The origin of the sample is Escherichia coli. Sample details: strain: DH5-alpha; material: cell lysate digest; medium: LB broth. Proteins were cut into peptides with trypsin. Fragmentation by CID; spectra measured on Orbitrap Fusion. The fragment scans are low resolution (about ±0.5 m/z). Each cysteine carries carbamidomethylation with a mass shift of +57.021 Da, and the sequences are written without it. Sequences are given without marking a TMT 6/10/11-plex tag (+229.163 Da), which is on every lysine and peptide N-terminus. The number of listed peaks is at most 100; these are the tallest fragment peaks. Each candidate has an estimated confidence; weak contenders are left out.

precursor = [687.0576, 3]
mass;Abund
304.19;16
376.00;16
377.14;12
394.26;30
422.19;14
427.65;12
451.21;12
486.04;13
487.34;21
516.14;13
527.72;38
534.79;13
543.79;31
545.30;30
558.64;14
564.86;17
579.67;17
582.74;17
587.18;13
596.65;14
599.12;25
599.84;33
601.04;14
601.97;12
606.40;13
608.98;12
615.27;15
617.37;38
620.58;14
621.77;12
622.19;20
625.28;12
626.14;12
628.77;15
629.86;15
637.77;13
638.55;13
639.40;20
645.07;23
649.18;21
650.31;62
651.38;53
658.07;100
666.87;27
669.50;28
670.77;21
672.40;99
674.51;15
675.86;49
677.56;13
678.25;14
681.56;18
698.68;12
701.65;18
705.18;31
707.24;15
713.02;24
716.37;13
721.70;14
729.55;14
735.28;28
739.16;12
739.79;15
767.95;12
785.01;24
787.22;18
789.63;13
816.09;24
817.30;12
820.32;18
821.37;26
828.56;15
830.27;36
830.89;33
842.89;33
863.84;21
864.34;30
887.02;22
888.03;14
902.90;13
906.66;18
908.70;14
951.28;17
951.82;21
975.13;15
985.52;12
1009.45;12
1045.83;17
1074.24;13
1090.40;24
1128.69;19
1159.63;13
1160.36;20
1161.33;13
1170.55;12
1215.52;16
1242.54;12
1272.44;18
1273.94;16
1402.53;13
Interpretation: LIGHHIADEQVTDILR
How sure: 98%
Other contenders: none in contention
Mods: only the fixed ones
Molecular formula: C88[13C]4H152N25[15N]O27
Calculated monoisotopic mass: 2058.1425 Da
Explained intensity: 19%
Bonds covered: 9 of 15
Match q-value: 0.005
Protein's organism: Escherichia coli
Precursor neutral mass: 2058.151 Da
What each peak is:
* 672.40 = b10²⁺
* 650.31 = b4
* 617.37 = y5
* 830.27 = b13²⁺
* 543.79 = b8²⁺
* 705.18 = y12²⁺
* 394.26 = b5²⁺
* 487.34 = y8²⁺
* 1215.52 = b9
* 1159.63 = y10
* 516.14 = y4
* 716.37 = y6